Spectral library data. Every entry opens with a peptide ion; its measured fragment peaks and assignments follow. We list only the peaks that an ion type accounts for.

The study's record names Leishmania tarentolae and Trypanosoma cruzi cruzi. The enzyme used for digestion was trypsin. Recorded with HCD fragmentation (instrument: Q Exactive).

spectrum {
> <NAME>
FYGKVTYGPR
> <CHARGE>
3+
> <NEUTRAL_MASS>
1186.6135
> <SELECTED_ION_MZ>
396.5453
  peak_mz   rel_int       ion
-----------------------------
  120.081       999 immonium F
  136.076       534 immonium Y
   84.081       263 immonium K-17
  593.305       184        y5
  186.124       183    int GK
  692.374       164        y6
  283.144       109        a2
  175.119       106        y1
  329.192        75        y3
  492.259        73        y4
  448.257        29  int YGKV
  285.191        27   int GKV
  173.129        27 int VT-28
  312.166        24     y3-17
  129.112        24 immonium R
  255.145        22     y2-17
  112.087        21 immonium R-17
  877.486        19        y8
  272.172        18        y2
  349.185        17   int YGK
  201.123        13    int VT
}
Est. probability: 0.99

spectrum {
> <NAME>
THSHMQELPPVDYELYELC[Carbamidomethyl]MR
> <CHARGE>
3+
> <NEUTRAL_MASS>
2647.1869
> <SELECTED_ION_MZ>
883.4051
  peak_mz   rel_int       ion
-----------------------------
  964.431       999        b8
  871.381       579        y6
  409.209       536  int PPVD
  984.464       384        y7
  851.345       377        b7
  708.317       300        y5
  842.889       295     y13^2
 1587.718       260       y12
 1391.602       250       y10
  579.275       238        y4
  701.314       214 int PPVDYE
 1113.503       162        y8
 1276.581       158        y9
  466.191       153        y3
  294.182       146   int PPV
  594.248       133        b5
  426.178       118      b7^2
 1684.774       116       y13
  946.424       114     b8-18
  312.155       114   int PVD
  936.438        97        a8
  531.245        73      b9^2
  463.204        72        b4
 1490.664        72       y11
  482.721        71      b8^2
  722.304        69        b6
  293.113        69    int YE
  239.114        69        b2
  251.102        66 int DY-28
  572.270        64 int PPVDY
  833.344        63     b7-18
  279.096        56    int DY
  449.162        51     y3-17
  408.139        49   int DYE
  306.161        48        y2
  197.128        47    int PV
  823.353        46        a7
  604.262        45 int PVDYE
  361.659        45      b6^2
  832.881        44     b14^2
  195.113        41    int PP
 1372.640        40       b12
  243.134        37    int EL
  406.199        36   int YEL
  371.194        32   int QEL
  265.118        29 int YE-28
}
Est. probability: 0.99

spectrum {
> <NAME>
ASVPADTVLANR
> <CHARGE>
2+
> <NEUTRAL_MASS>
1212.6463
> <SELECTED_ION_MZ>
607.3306
  peak_mz   rel_int       ion
-----------------------------
  956.517       999        y9
  788.427       429        y7
  169.097       343    int PA
  240.134       330     b3-18
  141.102       328 int PA-28
  859.462       324        y8
  473.283       303        y4
  284.124       250   int PAD
  673.401       241        y6
  478.761       240      y9^2
  572.351       174        y5
  360.200       161        y3
  159.077       121        b2
  175.119       112        y1
  385.171        95  int PADT
  484.240        61 int PADTV
  141.066        55     b2-18
   86.097        47 immonium L/I
  289.162        44        y2
  469.758        38   y9-18^2
  597.325        35 int PADTVL
  939.490        31     y9-17
  159.113        30 int SV-28
  131.082        28        a2
  770.419        24     y7-18
  197.128        23    int VP
  470.253        21   y9-17^2
  169.134        18 int VP-28
  187.107        18    int SV
}
Est. probability: 0.99